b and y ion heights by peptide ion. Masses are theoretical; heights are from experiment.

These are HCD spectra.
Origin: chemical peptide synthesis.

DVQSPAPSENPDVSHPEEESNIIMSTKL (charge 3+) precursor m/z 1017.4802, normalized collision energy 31
1227.079 ... 100 y22^2+
343.161 ... 98 b3
1311.124 ... 80 y24^2+
215.103 ... 65 b2
1490.741 ... 65 y13
430.193 ... 55 b4
579.317 ... 33 y5
1013.494 ... 27 y18^2+
1354.640 ... 25 y25^2+
448.277 ... 25 y4
260.197 ... 24 y2
1262.597 ... 19 y23^2+
745.874 ... 19 y13^2+
361.245 ... 17 y3
1070.515 ... 17 y19^2+
1627.800 ... 17 y14
692.401 ... 12 y6
907.454 ... 12 y16^2+
527.246 ... 12 b5
1264.645 ... 10 y11

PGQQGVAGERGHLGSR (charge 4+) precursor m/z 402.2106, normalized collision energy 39
520.273 ... 100 y10^2+
319.172 ... 53 y3
484.755 ... 49 y9^2+
283.140 ... 45 b3
175.119 ... 34 y1
432.257 ... 34 y4
626.337 ... 33 y6
598.318 ... 25 y12^2+
155.081 ... 15 b2
468.220 ... 15 b5
391.723 ... 14 y7^2+
569.315 ... 13 y5
411.199 ... 11 b4
662.347 ... 9 y13^2+
569.807 ... 9 y11^2+
347.185 ... 7 y10^3+
456.244 ... 6 y8^2+
262.151 ... 6 y2
285.161 ... 5 y5^2+
313.672 ... 3 y6^2+
490.749 ... 3 b10^2+
567.289 ... 3 b6
323.506 ... 2 y9^3+

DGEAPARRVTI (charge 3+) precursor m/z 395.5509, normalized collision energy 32
442.277 ... 100 y8^2+
535.309 ... 68 y10^2+
406.759 ... 50 y7^2+
506.799 ... 38 y9^2+
173.056 ... 11 b2
233.150 ... 3 y2
302.098 ... 3 b3
358.232 ... 3 y6^2+
132.102 ... 2 y1
488.319 ... 1 y4
373.135 ... 1 b4
322.714 ... 1 y5^2+
812.510 ... 1 y7
715.457 ... 1 y6

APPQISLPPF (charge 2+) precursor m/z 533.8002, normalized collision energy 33
360.192 ... 100 y3
263.139 ... 77 y2
707.409 ... 66 b7
166.086 ... 26 y1
594.325 ... 10 b6
394.208 ... 8 b4
169.097 ... 6 b2

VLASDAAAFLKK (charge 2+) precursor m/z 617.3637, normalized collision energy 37
213.160 ... 100 b2
1021.568 ... 74 y10
950.531 ... 49 y9
275.208 ... 30 y2
748.472 ... 24 y7
535.360 ... 23 y4
677.434 ... 23 y6
388.292 ... 22 y3
863.499 ... 20 y8
147.113 ... 19 y1
606.397 ... 19 y5
284.197 ... 12 b3
1134.652 ... 10 y11
511.287 ... 8 y10^2+
475.769 ... 6 y9^2+
567.830 ... 2 y11^2+

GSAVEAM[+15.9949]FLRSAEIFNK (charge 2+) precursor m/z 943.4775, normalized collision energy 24
408.224 ... 100 y3
1478.731 ... 72 b14
261.156 ... 70 y2
1365.647 ... 62 b13
521.308 ... 52 y4
683.327 ... 52 b13^2+
922.434 ... 32 b9
1625.799 ... 32 b15
739.869 ... 30 b14^2+
721.877 ... 25 y12^2+
147.113 ... 21 y1
1078.535 ... 21 b10
1236.604 ... 19 b12
813.403 ... 18 b15^2+
808.420 ... 17 y7
786.398 ... 15 y13^2+
964.521 ... 15 y8
650.351 ... 12 y5
1571.789 ... 10 y13
315.166 ... 10 b4
870.425 ... 9 b16^2+
1739.842 ... 8 b16
721.388 ... 8 y6
835.932 ... 7 y14^2+
1224.674 ... 7 y10
914.967 ... 6 y16^2+
216.098 ... 6 b3

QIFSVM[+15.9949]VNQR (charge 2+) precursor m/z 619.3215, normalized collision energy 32
996.493 ... 100 y8
663.324 ... 61 y5
849.425 ... 55 y7
516.289 ... 33 y4
762.393 ... 32 y6
417.220 ... 31 y3
242.150 ... 30 b2
175.119 ... 15 y1
381.700 ... 10 y6^2+
303.178 ... 7 y2
389.218 ... 7 b3
332.166 ... 6 y5^2+
498.750 ... 6 y8^2+
1109.577 ... 2 y9
425.216 ... 2 y7^2+

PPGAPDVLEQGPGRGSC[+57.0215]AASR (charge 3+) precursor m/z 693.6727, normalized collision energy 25
878.923 ... 100 y17^2+
991.479 ... 59 y20^2+
323.171 ... 51 b4
602.286 ... 42 y12^2+
942.953 ... 38 y19^2+
772.884 ... 32 y15^2+
535.251 ... 14 b6
723.349 ... 13 y14^2+
175.119 ... 8 y1
666.807 ... 8 y13^2+
195.113 ... 7 b2
909.434 ... 6 b19^2+
830.397 ... 5 y16^2+
914.442 ... 5 y18^2+
952.950 ... 5 b20^2+
634.320 ... 5 b7
747.404 ... 5 b8
708.309 ... 5 y7
686.354 ... 4 b14^2+
252.134 ... 4 b3
538.257 ... 3 y11^2+
509.746 ... 3 y10^2+

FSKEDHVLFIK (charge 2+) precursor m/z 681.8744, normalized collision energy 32
147.113 ... 100 y1
260.197 ... 70 y2
1216.636 ... 16 b10
608.822 ... 16 b10^2+
608.340 ... 15 y10^2+
1000.546 ... 11 y8
478.745 ... 10 b8^2+
564.824 ... 8 y9^2+
871.504 ... 7 y7
407.265 ... 7 y3
552.280 ... 7 b9^2+
956.484 ... 6 b8
422.203 ... 3 b7^2+
756.477 ... 3 y6
520.349 ... 3 y4
1128.641 ... 3 y9
843.400 ... 3 b7
607.272 ... 2 b5

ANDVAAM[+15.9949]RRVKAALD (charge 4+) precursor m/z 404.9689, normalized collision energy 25
515.944 ... 100 y14^3+
477.929 ... 80 y13^3+
134.045 ... 28 y1
439.587 ... 25 y12^3+
406.564 ... 24 y11^3+
186.087 ... 12 b2
609.343 ... 9 y11^2+
658.877 ... 7 y12^2+
247.129 ... 6 y2
716.390 ... 4 y13^2+
495.277 ... 3 b14^3+
457.582 ... 1 b13^3+
382.885 ... 1 y10^3+
301.114 ... 1 b3

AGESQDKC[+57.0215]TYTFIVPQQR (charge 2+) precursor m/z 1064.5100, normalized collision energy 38
528.289 ... 100 y4
627.357 ... 30 y5
988.557 ... 23 y8
1412.699 ... 21 y11
1252.668 ... 20 y10
1151.621 ... 19 y9
887.510 ... 19 y7
740.441 ... 15 y6
175.119 ... 12 y1
258.108 ... 9 b3
345.140 ... 7 b4
129.066 ... 6 b2
588.226 ... 5 b6
876.352 ... 5 b8
303.178 ... 4 y2
1540.794 ... 3 y12
716.321 ... 3 b7
431.236 ... 3 y3
473.199 ... 3 b5
1655.821 ... 2 y13
977.399 ... 1 b9

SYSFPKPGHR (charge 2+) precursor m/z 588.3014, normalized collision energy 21
691.400 ... 100 y6
463.254 ... 52 y8^2+
466.252 ... 32 y4
175.119 ... 29 y1
346.204 ... 23 y6^2+
251.103 ... 14 b2
1001.484 ... 11 b9
925.500 ... 11 y8
338.135 ... 9 b3

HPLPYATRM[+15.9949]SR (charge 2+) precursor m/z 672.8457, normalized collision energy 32
235.119 ... 100 b2
604.316 ... 74 y10^2+
997.488 ... 29 y8
348.203 ... 28 b3
175.119 ... 24 y1
555.790 ... 18 y9^2+
1110.572 ... 12 y9
499.248 ... 11 y8^2+
262.151 ... 8 y2
1207.625 ... 7 y10

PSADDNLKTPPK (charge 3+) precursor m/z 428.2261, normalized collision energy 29
593.309 ... 100 y11^2+
341.218 ... 55 y3
549.793 ... 46 y10^2+
471.730 ... 29 b9^2+
147.113 ... 26 y1
244.166 ... 26 y2
442.266 ... 25 y4
520.256 ... 23 b10^2+
456.761 ... 19 y8^2+
514.275 ... 15 y9^2+
185.092 ... 15 b2
570.361 ... 14 y5
342.226 ... 12 y6^2+
600.226 ... 12 b6
486.183 ... 10 b5
841.405 ... 9 b8
171.113 ... 8 y3^2+
942.453 ... 6 b9
713.310 ... 6 b7
568.783 ... 6 b11^2+
421.206 ... 5 b8^2+
285.684 ... 5 y5^2+
912.515 ... 4 y8